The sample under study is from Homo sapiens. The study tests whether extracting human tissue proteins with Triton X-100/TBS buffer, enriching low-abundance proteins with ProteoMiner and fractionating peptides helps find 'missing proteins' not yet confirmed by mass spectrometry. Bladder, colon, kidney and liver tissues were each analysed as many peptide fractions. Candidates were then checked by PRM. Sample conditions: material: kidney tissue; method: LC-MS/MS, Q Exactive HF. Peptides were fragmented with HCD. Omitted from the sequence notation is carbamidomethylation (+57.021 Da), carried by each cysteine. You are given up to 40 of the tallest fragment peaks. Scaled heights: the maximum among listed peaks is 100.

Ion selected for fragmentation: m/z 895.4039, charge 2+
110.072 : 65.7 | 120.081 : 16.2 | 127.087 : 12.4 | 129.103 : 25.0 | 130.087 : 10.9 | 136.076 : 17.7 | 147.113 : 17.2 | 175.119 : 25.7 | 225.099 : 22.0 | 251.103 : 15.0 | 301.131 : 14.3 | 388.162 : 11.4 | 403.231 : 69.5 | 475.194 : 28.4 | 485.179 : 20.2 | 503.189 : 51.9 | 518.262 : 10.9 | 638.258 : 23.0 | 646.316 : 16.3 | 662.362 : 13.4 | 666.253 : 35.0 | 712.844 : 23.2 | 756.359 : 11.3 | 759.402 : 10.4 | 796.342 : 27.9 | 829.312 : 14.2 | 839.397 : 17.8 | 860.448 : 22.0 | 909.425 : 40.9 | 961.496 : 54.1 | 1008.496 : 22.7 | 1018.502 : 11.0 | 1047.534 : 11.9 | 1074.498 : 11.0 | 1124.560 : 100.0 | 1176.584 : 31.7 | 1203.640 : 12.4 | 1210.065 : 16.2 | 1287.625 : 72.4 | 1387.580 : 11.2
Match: DYSHYYTTIQDLRD
Assignment confidence: high
Chemical formula: C79H112N20O28 | Precursor error: -1.3 ppm | Protein's organism: Homo sapiens | Precursor neutral mass: 1788.793 Da
Peaks accounted for:
110.072 : 65.7 = H immonium | 120.081 : 16.2 = ? | 127.087 : 12.4 = ? | 129.103 : 25.0 = ? | 130.087 : 10.9 = ? | 136.076 : 17.7 = Y immonium | 147.113 : 17.2 = ? | 175.119 : 25.7 = ? | 225.099 : 22.0 = int SH | 251.103 : 15.0 = a2 | 301.131 : 14.3 = int HY | 388.162 : 11.4 = int YSH | 403.231 : 69.5 = y3 | 475.194 : 28.4 = a4 | 485.179 : 20.2 = b4-H2O | 503.189 : 51.9 = b4 | 518.262 : 10.9 = y4 | 638.258 : 23.0 = a5 | 646.316 : 16.3 = y5 | 662.362 : 13.4 = ? | 666.253 : 35.0 = b5 | 712.844 : 23.2 = y11++ | 756.359 : 11.3 = y12++ | 759.402 : 10.4 = y6 | 796.342 : 27.9 = ? | 829.312 : 14.2 = b6 | 839.397 : 17.8 = ? | 860.448 : 22.0 = y7 | 909.425 : 40.9 = ? | 961.496 : 54.1 = y8 | 1008.496 : 22.7 = ? | 1018.502 : 11.0 = ? | 1047.534 : 11.9 = ? | 1074.498 : 11.0 = ? | 1124.560 : 100.0 = y9 | 1176.584 : 31.7 = ? | 1203.640 : 12.4 = ? | 1210.065 : 16.2 = ? | 1287.625 : 72.4 = y10 | 1387.580 : 11.2 = b11
Likely interfering peptide: IGPPSSPSATDKEENPAVLAENCFR (3+, m/z 896.10): y1 at 175.119, y6 at 796.342, y7 at 909.425, y8 at 1008.496, y10 at 1176.584